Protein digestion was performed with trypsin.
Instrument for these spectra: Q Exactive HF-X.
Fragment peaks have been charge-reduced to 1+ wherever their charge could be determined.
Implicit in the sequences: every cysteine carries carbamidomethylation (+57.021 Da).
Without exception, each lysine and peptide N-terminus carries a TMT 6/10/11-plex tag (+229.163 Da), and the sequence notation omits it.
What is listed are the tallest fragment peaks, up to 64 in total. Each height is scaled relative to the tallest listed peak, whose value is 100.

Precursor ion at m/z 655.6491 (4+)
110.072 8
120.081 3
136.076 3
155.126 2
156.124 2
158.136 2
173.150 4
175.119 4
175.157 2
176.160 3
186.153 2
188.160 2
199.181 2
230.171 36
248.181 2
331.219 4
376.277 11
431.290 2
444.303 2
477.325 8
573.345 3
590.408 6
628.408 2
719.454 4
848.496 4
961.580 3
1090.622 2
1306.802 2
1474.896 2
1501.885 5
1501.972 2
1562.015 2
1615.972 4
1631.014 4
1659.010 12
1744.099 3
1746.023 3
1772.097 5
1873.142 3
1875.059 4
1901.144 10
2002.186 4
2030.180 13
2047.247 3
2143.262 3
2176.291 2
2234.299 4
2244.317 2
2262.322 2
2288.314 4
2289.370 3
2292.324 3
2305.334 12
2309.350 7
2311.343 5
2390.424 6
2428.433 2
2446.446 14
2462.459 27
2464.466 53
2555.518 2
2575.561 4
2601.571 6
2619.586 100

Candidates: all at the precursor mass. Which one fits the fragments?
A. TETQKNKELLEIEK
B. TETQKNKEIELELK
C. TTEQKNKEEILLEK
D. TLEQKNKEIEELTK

D fits best. Counting the matched b and y ions gives 6 for A, 5 for B, 5 for C and 19 for D.

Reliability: almost certain
Assignments: 376.277 y1 | 477.325 y2 | 590.408 y3 | 719.454 y4 | 848.496 y5 | 961.580 y6 | 1090.622 y7 | 2047.247 y11 | 2176.291 y12 | 2289.370 y13 | 331.219 b1 | 444.303 b2 | 573.345 b3 | 1659.010 b8 | 1772.097 b9 | 1901.144 b10 | 2030.180 b11 | 2143.262 b12 | 2244.317 b13 | 1631.014 a8 | 1744.099 a9 | 1873.142 a10 | 2002.186 a11 | 2619.586 parent | 230.171 tag ion